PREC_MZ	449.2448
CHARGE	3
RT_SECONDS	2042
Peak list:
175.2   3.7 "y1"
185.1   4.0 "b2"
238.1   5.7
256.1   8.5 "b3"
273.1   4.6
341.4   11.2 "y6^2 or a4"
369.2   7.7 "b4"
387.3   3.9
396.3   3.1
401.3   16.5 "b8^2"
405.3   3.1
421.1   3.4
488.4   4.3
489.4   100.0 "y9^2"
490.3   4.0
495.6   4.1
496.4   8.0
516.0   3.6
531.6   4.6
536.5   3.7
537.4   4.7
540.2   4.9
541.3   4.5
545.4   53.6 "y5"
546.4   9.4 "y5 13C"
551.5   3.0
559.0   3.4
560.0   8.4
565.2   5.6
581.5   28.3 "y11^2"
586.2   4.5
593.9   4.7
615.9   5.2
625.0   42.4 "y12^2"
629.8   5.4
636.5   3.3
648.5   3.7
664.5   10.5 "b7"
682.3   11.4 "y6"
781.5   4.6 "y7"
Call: PSALPVVHPASDR
Reliability: 99%
Other contenders: none in contention
Precursor mass error: -1.8 ppm; Explained intensity: 73%; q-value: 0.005; Precursor neutral mass: 1344.713 Da; Stretches of unproven order: P5-V6, P9-D12

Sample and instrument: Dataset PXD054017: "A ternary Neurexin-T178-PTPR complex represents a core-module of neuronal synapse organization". Species in the dataset: Mus musculus and Rattus norvegicus. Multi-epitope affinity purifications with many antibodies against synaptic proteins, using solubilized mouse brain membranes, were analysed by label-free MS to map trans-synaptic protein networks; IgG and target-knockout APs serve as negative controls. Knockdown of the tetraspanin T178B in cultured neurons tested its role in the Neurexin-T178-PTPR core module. Conditions of this sample: material: brain membrane fraction; treatment: affinity purification with anti-NRX1A; method: Orbitrap Elite, CID top10. The sample was digested using trypsin. Method used for fragmentation: CID. Expect fragment mass errors of up to 0.5 m/z.